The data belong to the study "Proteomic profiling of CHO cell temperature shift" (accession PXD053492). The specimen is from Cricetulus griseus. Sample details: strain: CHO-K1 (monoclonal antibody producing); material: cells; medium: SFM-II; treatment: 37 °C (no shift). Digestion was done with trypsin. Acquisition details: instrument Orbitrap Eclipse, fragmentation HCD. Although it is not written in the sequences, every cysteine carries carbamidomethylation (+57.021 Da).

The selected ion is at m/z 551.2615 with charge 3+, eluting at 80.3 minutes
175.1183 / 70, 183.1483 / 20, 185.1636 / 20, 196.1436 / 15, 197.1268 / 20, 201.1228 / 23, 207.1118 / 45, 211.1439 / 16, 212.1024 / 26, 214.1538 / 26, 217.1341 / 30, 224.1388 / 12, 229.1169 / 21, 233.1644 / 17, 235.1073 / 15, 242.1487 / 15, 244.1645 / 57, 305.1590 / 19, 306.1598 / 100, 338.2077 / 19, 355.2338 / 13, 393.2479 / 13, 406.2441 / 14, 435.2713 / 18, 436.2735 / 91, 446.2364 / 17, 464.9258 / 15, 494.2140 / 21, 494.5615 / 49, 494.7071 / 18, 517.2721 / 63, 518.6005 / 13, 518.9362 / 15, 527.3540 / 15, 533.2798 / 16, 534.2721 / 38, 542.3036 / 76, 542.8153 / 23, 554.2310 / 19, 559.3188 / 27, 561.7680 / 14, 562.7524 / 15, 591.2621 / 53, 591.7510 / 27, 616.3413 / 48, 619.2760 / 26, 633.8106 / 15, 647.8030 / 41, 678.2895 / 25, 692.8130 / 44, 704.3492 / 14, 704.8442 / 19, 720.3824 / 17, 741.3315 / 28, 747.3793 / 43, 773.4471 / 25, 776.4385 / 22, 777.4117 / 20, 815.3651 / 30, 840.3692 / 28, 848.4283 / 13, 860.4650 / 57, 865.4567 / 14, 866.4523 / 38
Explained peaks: {"175.1183": "y1 +R", "306.1598": "y2 +M", "678.2895": "y5 +AWD", "815.3651": "y6 +H", "561.7680": "y9^2 +GHI", "619.2760": "y10^2 +D", "692.8130": "y11^2 +F", "741.3315": "y12^2 +P", "494.5615": "y12^3"}
Sequence: GLPFDGHIHAWDMR
Estimated probability: 0.99
Next best: -
PTMs: none | Elemental formula: C75H106N22O19S | Monoisotopic mass: 1650.7725 Da | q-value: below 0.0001 | Precursor neutral mass: 1650.763 Da | Order not shown by the fragments: G1-L2, G6-I8, A10-D12